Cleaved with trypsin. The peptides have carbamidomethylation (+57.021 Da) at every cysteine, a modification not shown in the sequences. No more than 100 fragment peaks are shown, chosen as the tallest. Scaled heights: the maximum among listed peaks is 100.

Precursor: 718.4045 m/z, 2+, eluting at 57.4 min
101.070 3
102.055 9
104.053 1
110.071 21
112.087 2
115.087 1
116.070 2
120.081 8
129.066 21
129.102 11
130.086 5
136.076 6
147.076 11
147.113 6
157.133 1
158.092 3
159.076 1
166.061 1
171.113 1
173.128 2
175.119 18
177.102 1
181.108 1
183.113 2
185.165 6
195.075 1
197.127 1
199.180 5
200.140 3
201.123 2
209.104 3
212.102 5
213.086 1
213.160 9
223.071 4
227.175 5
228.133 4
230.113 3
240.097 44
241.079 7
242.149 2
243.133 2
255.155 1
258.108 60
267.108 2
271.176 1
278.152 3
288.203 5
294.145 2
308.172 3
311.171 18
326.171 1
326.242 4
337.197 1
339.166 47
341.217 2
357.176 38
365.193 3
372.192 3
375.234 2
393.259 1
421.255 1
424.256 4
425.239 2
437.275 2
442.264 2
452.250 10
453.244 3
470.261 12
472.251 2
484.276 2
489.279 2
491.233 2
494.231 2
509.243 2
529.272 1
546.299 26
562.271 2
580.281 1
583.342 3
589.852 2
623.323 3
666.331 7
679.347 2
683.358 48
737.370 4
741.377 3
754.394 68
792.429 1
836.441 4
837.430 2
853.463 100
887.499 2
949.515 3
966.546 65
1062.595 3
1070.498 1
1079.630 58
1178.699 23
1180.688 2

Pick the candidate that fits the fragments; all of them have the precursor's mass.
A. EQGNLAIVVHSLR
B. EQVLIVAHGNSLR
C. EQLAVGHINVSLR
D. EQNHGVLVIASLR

(B)
For the b and y ions, the match counts are 6 for A, 16 for B, 6 for C and 6 for D.

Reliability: confident, 99%
Assigned peaks:
175.119  y1
288.203  y2
375.234  y3
489.279  y4
546.299  y5
683.358  y6
754.394  y7
853.463  y8
966.546  y9
1079.630  y10
1178.699  y11
589.852  y11^2
258.108  b2
357.176  b3
470.261  b4
583.342  b5
158.092  y1-NH3
271.176  y2-NH3
472.251  y4-NH3
529.272  y5-NH3
666.331  y6-NH3
737.370  y7-NH3
836.441  y8-NH3
949.515  y9-NH3
1062.595  y10-NH3
240.097  b2-H2O
241.079  b2-NH3
339.166  b3-H2O
452.250  b4-H2O
102.055  a1
230.113  a2
442.264  a4
171.113  internal-VA
173.128  internal-SL-CO
181.108  internal-AH-CO
183.113  internal-SL-H2O
185.165  internal-VL-CO
199.180  internal-LI-CO
200.140  internal-QV-CO
201.123  internal-SL
209.104  internal-AH
213.160  internal-VL
227.175  internal-LI
228.133  internal-QV
308.172  internal-VAH
326.242  internal-VLI
341.217  internal-QVL
365.193  internal-VAHG
421.255  internal-IVAH
101.070  imm(Q)
110.071  imm(H)
112.087  imm(R-NH3)